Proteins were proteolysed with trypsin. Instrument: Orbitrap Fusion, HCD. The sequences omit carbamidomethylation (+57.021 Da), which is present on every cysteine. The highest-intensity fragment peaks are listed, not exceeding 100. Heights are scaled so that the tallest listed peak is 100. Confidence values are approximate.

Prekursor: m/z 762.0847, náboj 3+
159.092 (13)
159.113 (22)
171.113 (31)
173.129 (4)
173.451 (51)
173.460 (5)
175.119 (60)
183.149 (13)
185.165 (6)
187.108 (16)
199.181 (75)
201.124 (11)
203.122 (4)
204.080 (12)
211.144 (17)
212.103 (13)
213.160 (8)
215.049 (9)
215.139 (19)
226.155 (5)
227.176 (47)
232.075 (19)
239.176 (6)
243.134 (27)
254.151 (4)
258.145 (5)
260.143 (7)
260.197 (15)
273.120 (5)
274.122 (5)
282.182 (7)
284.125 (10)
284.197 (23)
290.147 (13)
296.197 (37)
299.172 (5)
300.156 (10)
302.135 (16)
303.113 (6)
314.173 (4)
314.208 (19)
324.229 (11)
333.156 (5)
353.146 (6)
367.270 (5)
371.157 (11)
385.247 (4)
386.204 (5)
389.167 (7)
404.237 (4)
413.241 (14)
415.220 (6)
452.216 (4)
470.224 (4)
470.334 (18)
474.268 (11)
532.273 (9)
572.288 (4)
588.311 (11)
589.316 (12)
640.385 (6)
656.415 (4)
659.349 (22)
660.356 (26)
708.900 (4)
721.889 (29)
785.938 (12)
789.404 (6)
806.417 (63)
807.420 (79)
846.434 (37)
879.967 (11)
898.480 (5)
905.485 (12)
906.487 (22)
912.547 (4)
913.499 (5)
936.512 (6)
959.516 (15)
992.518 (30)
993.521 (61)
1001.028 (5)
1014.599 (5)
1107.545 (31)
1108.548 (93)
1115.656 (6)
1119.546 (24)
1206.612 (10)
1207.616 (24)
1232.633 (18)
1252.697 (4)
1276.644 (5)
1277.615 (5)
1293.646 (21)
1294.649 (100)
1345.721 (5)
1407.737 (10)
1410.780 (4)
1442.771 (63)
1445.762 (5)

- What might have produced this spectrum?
  AVLEIGMKPILCIGEKLEDR
Estimated probability: 0.99
Other contenders: n/a

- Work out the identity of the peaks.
  b2 at 171.113, y1 at 175.119, y2-NH3 at 273.120, b3 at 284.197, y2 at 290.147, internal EIG at 300.156, internal PIL at 324.229, a4 at 385.247, y6-H2O²⁺ at 386.204, b4 at 413.241, y4 at 532.273, y12²⁺ at 721.889, y13²⁺ at 785.938, y6 at 789.404, y7 at 846.434, y15²⁺ at 879.967, y16²⁺ at 936.512, y8 at 959.516, y17-NH3²⁺ at 992.518, y17²⁺ at 1001.028, y9 at 1119.546, y10 at 1232.633, y11 at 1345.721, y12 at 1442.771